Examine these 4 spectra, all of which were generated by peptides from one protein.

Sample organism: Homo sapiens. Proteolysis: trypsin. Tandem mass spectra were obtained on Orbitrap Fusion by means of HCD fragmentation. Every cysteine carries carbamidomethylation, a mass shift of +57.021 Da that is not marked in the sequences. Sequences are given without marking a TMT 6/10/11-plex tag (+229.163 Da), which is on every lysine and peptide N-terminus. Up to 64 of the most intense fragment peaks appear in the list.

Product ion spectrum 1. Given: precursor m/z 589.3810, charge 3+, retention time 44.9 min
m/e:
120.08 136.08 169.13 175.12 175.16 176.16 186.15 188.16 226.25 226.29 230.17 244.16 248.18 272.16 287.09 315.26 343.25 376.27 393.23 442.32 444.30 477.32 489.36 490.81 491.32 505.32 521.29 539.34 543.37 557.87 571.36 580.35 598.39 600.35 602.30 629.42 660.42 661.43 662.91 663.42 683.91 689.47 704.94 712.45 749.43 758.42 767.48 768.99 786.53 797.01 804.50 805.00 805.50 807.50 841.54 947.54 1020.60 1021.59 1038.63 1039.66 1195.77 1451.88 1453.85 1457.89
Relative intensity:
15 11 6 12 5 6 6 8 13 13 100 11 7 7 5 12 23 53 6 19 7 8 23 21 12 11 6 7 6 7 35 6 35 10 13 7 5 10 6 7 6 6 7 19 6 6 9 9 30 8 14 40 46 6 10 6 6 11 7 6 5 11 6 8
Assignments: 230.17 (whole tag); 315.26 (a1); 343.25 (b1); 376.27 (y1); 442.32 (b2); 489.36 (y2); 490.81 (b7^2); 491.32 (y7-18^2); 539.34 (b8^2); 543.37 (a3); 571.36 (b3); 598.39 (y9^2); 662.91 (y10^2); 689.47 (y4); 712.45 (y11^2); 767.48 (b5); 786.53 (y5); 1195.77 (y9)
What it could be:
1. LVEPVGRPSILK - 99%

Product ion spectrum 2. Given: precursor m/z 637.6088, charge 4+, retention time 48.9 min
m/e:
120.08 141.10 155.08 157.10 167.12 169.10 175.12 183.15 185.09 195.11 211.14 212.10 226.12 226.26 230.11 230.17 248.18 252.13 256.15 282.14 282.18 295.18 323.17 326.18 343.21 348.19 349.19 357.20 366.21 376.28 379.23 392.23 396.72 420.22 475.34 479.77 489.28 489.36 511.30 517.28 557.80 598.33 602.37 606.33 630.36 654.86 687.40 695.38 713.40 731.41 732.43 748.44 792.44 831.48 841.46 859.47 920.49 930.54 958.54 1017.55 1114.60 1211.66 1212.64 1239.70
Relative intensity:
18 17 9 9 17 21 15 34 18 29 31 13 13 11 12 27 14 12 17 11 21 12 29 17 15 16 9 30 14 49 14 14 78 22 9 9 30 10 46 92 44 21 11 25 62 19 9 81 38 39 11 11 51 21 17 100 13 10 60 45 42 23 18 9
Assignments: 141.10 (AP-28 internal); 155.08 (PG internal); 157.10 (PS-28 internal); 167.12 (PP-28 internal); 169.10 (AP internal); 175.12 (y1); 183.15 (PL-28 internal); 185.09 (PS internal); 195.11 (PP internal); 211.14 (PL internal); 212.10 (TQ-18 internal); 226.12 (PGA internal); 230.11 (TQ internal); 230.17 (whole tag); 252.13 (PPG internal); 256.15 (y5^2); 282.14 (PPS internal); 282.18 (PLA internal); 323.17 (PPGA internal); 326.18 (y3-17); 343.21 (y3); 348.19 (y7^2); 349.19 (PPPG internal); 379.23 (PLAP internal); 396.72 (y8^2); 420.22 (PPPGA internal); 489.28 (a3); 511.30 (y5); 517.28 (b3); 557.80 (y12^2); 598.33 (y6); 602.37 (a4); 606.33 (y13^2); 630.36 (b4); 654.86 (y14^2); 695.38 (y7); 713.40 (b5-18); 731.41 (b5); 792.44 (y8); 831.48 (a6); 841.46 (b6-18); 859.47 (b6); 920.49 (y10); 930.54 (a7); 958.54 (b7); 1017.55 (y11); 1114.60 (y12); 1211.66 (y13); 1239.70 (b10)
What it could be:
1. EGTLTQVPLAPPPPGAPPSPAPAR - 99%

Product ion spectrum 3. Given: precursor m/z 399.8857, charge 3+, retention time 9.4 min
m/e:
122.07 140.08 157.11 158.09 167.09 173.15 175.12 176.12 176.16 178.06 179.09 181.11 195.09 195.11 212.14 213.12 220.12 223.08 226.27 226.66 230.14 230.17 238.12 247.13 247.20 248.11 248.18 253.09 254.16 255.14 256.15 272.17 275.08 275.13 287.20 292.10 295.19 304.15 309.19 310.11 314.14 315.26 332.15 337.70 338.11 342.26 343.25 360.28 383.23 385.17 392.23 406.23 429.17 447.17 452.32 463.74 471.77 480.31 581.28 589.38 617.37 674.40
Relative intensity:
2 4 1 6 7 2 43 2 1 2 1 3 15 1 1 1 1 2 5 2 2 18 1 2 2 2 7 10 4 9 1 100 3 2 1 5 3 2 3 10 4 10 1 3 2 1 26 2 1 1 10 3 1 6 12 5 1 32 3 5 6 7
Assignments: 157.11 (y1-18); 158.09 (y1-17); 167.09 (HG-28 internal); 175.12 (y1); 195.09 (HG internal); 230.17 (whole tag); 247.13 (HH-28 internal); 253.09 (HD internal); 254.16 (y2-18); 255.14 (y2-17); 272.17 (y2); 275.13 (HH internal); 309.19 (b3^2); 310.11 (GHD internal); 315.26 (a1); 337.70 (b4^2); 343.25 (b1); 406.23 (b5^2); 447.17 (HGHD internal); 452.32 (a2); 463.74 (b6^2); 480.31 (b2); 581.28 (y5); 589.38 (a3); 617.37 (b3); 674.40 (b4)
What it could be:
1. LHHGHDPR - 99%

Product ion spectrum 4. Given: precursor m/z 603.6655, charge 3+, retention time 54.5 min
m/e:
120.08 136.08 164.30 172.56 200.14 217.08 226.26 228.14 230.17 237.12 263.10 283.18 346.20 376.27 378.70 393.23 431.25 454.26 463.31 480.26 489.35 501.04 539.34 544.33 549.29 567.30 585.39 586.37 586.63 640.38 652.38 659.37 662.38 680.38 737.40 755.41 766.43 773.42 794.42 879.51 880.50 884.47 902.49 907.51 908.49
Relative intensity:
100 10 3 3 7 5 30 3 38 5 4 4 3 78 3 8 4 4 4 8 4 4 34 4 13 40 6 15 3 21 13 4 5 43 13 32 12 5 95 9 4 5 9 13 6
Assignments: 120.08 (Imm-F); 136.08 (Imm-Y); 200.14 (LN-28 internal); 217.08 (DT internal); 228.14 (LN internal); 230.17 (whole tag); 376.27 (y1); 393.23 (b1); 480.26 (b2); 539.34 (y2); 549.29 (b3-18); 567.30 (b3); 640.38 (y3); 652.38 (a4); 680.38 (b4); 737.40 (y4-18); 755.41 (y4); 766.43 (a5); 794.42 (b5); 879.51 (a6); 884.47 (y5-18); 907.51 (b6)
What it could be:
1. YSSLNLFDTYK - 99%

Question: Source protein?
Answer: Protein PRRC2A (PRRC2A, P48634).